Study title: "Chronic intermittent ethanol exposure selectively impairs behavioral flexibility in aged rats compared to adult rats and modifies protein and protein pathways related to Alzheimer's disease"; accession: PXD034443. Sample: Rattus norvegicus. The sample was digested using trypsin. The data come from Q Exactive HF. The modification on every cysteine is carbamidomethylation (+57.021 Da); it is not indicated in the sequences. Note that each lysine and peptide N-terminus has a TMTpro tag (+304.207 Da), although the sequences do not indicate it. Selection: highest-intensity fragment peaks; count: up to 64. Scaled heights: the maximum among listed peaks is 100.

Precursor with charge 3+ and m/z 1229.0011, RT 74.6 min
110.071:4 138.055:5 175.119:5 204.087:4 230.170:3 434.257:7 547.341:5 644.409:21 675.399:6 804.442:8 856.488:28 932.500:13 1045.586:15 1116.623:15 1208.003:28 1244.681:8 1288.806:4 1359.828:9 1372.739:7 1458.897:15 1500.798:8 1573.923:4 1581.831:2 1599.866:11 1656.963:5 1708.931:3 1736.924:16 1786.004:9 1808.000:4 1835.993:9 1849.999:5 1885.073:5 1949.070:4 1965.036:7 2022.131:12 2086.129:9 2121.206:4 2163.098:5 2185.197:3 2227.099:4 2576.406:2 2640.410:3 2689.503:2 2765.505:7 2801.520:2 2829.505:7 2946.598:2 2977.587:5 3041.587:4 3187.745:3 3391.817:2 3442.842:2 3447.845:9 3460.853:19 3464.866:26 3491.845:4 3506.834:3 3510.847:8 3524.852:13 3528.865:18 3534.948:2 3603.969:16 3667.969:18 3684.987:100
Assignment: ELQEQLAQQQVHVEM[+15.9949]DVAKPDLTAALR, near certain, 99%
Modified residues: oxidation on M15; Theoretical neutral mass: 3683.9802 Da; Share of listed intensity explained: 71%; Bond coverage: 20 of 26; Neutral mass: 3683.981 Da; Order taken from the database: A18-K19, P20-D21, L22-L26
Labelled peaks:
110.071 4 H immonium
138.055 5 unknown
175.119 5 y(1)+
204.087 4 unknown
230.170 3 unknown
434.257 7 b(1)+
547.341 5 b(2)+
644.409 21 y(6)+
675.399 6 b(3)+
804.442 8 b(4)+
856.488 28 y(8)+
932.500 13 b(5)+
1045.586 15 b(6)+
1116.623 15 b(7)+
1208.003 28 unknown
1244.681 8 b(8)+
1288.806 4 unknown
1359.828 9 y(10)+
1372.739 7 b(9)+
1458.897 15 y(11)+
1500.798 8 b(10)+
1573.923 4 y(12)+
1581.831 2 unknown
1599.866 11 b(11)+
1656.963 5 y(13)-CH4SO+
1708.931 3 a(12)+
1736.924 16 b(12)+
1786.004 9 y(14)-CH4SO+
1808.000 4 a(13)+
1835.993 9 b(13)+
1849.999 5 y(14)+
1885.073 5 y(15)-CH4SO+
1949.070 4 y(15)+
1965.036 7 b(14)+
2022.131 12 y(16)-CH4SO+
2086.129 9 y(16)+
2121.206 4 y(17)-CH4SO+
2163.098 5 b(16)-CH4SO+
2185.197 3 y(17)+
2227.099 4 b(16)+
2576.406 2 y(21)-CH4SO+
2640.410 3 y(21)+
2689.503 2 y(22)-CH4SO+
2765.505 7 b(19)-CH4SO+
2801.520 2 a(19)+
2829.505 7 b(19)+
2946.598 2 y(24)-CH4SO+
2977.587 5 b(21)-CH4SO+
3041.587 4 b(21)+
3187.745 3 y(26)-CH4SO+
3391.817 2 unknown
3442.842 2 unknown
3447.845 9 unknown
3460.853 19 unknown
3464.866 26 unknown
3491.845 4 unknown
3506.834 3 unknown
3510.847 8 b(26)+
3524.852 13 unknown
3528.865 18 unknown
3534.948 2 unknown
3603.969 16 unknown
3667.969 18 unknown
3684.987 100 p+